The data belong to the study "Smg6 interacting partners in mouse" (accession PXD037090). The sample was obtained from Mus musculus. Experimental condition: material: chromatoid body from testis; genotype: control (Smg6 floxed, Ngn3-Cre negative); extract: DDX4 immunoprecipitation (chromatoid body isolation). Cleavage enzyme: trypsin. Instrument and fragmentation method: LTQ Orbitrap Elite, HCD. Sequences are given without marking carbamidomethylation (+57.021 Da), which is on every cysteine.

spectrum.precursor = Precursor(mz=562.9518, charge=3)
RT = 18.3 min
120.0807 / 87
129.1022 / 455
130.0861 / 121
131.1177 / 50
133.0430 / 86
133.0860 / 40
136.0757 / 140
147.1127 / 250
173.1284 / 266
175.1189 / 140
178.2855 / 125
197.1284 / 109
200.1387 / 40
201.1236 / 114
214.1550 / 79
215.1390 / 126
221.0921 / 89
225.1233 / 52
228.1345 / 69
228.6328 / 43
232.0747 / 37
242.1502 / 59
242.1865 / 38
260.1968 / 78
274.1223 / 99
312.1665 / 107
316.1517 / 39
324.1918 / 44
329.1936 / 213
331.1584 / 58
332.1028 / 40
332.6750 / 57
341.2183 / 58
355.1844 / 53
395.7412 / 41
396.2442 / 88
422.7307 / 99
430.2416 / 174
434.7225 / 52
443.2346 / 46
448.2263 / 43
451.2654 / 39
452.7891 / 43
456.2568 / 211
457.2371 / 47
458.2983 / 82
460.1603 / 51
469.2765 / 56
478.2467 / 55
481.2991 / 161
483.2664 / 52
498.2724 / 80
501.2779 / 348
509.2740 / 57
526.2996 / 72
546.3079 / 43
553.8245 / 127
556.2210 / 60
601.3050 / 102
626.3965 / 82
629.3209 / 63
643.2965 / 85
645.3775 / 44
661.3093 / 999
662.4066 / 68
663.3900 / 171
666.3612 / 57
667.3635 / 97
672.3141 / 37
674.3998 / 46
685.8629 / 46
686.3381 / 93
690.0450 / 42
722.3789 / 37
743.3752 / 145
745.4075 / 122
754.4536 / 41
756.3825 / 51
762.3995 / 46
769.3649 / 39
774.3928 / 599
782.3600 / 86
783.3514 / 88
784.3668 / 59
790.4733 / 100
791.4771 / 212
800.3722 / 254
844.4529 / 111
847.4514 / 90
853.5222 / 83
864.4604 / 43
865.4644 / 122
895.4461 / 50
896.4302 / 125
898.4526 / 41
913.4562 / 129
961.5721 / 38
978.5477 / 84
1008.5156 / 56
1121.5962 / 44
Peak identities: 175.1189 -> y1 +R | 329.1936 -> y3 +PG | 430.2416 -> y4 +T | 501.2779 -> y5 +A | 661.3093 -> y6 +C | 331.1584 -> y6^2 | 774.3928 -> y7 +L | 242.1502 -> b2 +QI | 341.2183 -> b3 +V | 469.2765 -> b4 +Q | 526.2996 -> b5 +G | 800.3722 -> b7 +CN | 913.4562 -> b8 +I | 312.1665 -> y3-NH3 | 483.2664 -> y5-H2O | 643.2965 -> y6-H2O | 756.3825 -> y7-H2O | 225.1233 -> b2-NH3 | 324.1918 -> b3-NH3 | 451.2654 -> b4-H2O | 509.2740 -> b5-NH3 | 782.3600 -> b7-H2O | 783.3514 -> b7-NH3 | 895.4461 -> b8-H2O | 896.4302 -> b8-NH3 | 214.1550 -> a2 | 200.1387 -> int(VQ-CO) | 228.1345 -> int(VQ) | 232.0747 -> int(CA) | 274.1223 -> int(LC) | 332.1028 -> int(GCN) | 460.1603 -> int(QGCN) | 133.0430 -> immonium C(cam)
Plausible peptides:
1. QIVQGCNILCATPGR: 0.99
Elemental formula: C69H119N23O22S2
Monoisotopic mass: 1685.8341 Da
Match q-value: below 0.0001
Stretches of unproven order: Q1-I2, C6-N7, P13-G14